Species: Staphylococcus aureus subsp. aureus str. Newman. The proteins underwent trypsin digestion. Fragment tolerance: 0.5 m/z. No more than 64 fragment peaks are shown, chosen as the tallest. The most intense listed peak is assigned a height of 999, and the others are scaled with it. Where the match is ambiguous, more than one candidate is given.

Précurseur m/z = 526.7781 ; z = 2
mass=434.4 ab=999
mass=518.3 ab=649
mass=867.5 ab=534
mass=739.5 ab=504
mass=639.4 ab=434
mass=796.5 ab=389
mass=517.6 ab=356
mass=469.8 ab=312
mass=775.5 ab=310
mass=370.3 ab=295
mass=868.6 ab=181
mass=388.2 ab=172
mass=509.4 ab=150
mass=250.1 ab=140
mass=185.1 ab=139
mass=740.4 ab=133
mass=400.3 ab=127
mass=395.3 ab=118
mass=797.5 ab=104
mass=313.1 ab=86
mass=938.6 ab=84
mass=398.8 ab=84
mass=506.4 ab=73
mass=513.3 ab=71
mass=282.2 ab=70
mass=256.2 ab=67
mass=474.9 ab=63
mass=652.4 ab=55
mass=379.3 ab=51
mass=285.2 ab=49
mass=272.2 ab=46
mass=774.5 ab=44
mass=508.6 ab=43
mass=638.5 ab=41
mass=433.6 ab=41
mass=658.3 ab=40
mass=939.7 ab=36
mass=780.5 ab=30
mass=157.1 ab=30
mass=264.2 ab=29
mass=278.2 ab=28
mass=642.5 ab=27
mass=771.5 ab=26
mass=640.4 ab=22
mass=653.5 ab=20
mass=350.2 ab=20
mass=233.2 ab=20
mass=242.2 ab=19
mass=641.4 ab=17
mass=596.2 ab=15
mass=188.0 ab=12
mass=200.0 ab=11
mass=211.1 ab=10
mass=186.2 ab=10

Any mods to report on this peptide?
Yes. What should be reported: a heavy SILAC label on K3 and a heavy SILAC label on R8.

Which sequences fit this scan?
* NYK[Label:13C(6)15N(2)]DELPR[Label:13C(6)15N(4)]	0.99

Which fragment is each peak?
185.1  y(1)+
250.1  a(2)+
264.2  y(2)-H2O+
278.2  b(2)+
282.2  y(2)+
388.2  y(6)++
395.3  y(3)+
469.8  y(7)++
506.4  y(4)-H2O+
517.6  parent-H2O++
639.4  y(5)+
658.3  b(5)+
771.5  b(6)+
775.5  y(6)+
938.6  y(7)+
939.7  y(7)+ isotope

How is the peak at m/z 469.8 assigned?
mz=469.8; ion=y(7)++; description=the last 7 residues (YKDELPR), charge 2+

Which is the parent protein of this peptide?
Transketolase (tkt, P66962), residues 339 to 346.

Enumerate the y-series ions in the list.
y1, y2, y3, y5, y6 and y7.